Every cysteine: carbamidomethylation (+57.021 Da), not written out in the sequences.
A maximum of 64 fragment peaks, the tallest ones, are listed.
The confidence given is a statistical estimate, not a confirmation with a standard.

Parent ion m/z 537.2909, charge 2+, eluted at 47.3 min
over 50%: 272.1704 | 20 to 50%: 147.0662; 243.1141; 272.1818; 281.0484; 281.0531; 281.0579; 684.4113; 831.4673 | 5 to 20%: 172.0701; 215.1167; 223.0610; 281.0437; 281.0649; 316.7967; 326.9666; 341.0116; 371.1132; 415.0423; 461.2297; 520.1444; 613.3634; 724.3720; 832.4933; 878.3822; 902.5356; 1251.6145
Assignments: y2 +PR = 272.1704 | y5 +LLD = 613.3634 | y7 +FA = 831.4673 | b2 +NG = 172.0701
Match: NGAFALLDPR
ID confidence: very strong, 99%
Modifications: none | Molecular formula: C48H76N14O14 | Mass error: +0.7 ppm | Share of listed intensity explained: 32% | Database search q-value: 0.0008 | Protein's organism: Pan troglodytes | Residues whose order the peaks leave open: N1-G2, F4-A5, L6-D8, P9-R10

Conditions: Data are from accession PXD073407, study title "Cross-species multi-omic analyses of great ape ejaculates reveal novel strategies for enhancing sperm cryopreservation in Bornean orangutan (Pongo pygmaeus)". The study's record names Pan troglodytes and Pongo pygmaeus. Experimental condition: material: sperm cells. Protease used: trypsin. Measurements were performed with Orbitrap Fusion as the instrument.